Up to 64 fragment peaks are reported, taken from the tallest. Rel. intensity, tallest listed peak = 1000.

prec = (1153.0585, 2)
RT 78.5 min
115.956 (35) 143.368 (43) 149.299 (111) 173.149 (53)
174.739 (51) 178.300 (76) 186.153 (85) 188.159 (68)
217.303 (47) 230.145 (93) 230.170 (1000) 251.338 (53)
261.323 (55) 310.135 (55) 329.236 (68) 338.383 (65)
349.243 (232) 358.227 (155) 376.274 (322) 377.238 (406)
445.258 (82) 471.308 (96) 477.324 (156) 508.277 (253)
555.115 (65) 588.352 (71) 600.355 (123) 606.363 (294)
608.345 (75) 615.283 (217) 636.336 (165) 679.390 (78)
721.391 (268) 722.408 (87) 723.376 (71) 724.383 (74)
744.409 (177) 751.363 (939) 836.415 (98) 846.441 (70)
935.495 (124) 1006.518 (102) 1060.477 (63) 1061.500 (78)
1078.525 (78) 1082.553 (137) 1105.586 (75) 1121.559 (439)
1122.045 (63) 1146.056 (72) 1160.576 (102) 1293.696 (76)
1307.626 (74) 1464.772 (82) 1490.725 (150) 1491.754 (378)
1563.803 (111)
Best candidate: [+229.1629]-FMQDPM[+15.9949]EVFVDDETK[+229.1629]
Confidence: confident, 99%
Modifications: a TMT 6/10/11-plex tag on the N-terminus, oxidation on M6 and a TMT 6/10/11-plex tag on K15
Elemental formula: C96[13C]8H159N19[15N]2O33S2
Calculated monoisotopic mass: 2304.1060 Da
Share of listed intensity explained: 51%
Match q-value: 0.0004
Peak assignments:
115.956 (35)[unknown] 143.368 (43)[unknown] 149.299 (111)[unknown] 173.149 (53)[unknown]
174.739 (51)[unknown] 178.300 (76)[unknown] 186.153 (85)[unknown] 188.159 (68)[unknown]
217.303 (47)[unknown] 230.145 (93)[unknown] 230.170 (1000)[intact tag] 251.338 (53)[unknown]
261.323 (55)[unknown] 310.135 (55)[unknown] 329.236 (68)[unknown] 338.383 (65)[unknown]
349.243 (232)[a1] 358.227 (155)[unknown] 376.274 (322)[y1] 377.238 (406)[b1]
445.258 (82)[unknown] 471.308 (96)[unknown] 477.324 (156)[y2] 508.277 (253)[b2]
555.115 (65)[unknown] 588.352 (71)[y3-H2O] 600.355 (123)[unknown] 606.363 (294)[y3]
608.345 (75)[a3] 615.283 (217)[unknown] 636.336 (165)[b3] 679.390 (78)[unknown]
721.391 (268)[y4] 722.408 (87)[unknown] 723.376 (71)[unknown] 724.383 (74)[unknown]
744.409 (177)[unknown] 751.363 (939)[b4] 836.415 (98)[y5] 846.441 (70)[unknown]
935.495 (124)[unknown] 1006.518 (102)[unknown] 1060.477 (63)[unknown] 1061.500 (78)[unknown]
1078.525 (78)[unknown] 1082.553 (137)[y7] 1105.586 (75)[unknown] 1121.559 (439)[unknown]
1122.045 (63)[unknown] 1146.056 (72)[unknown] 1160.576 (102)[unknown] 1293.696 (76)[unknown]
1307.626 (74)[unknown] 1464.772 (82)[unknown] 1490.725 (150)[unknown] 1491.754 (378)[unknown]
1563.803 (111)[unknown]

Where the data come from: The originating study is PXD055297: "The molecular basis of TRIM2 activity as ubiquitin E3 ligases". Species in the dataset: Homo sapiens and Mus musculus. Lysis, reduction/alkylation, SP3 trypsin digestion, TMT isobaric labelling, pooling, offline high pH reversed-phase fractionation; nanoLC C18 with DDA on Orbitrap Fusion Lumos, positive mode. Recorded for this sample: method: TMT isobaric labelling, high pH reversed-phase fractionation, nanoLC-MS/MS DDA; fraction: fraction 11. The proteins underwent trypsin digestion. Fragmented using HCD.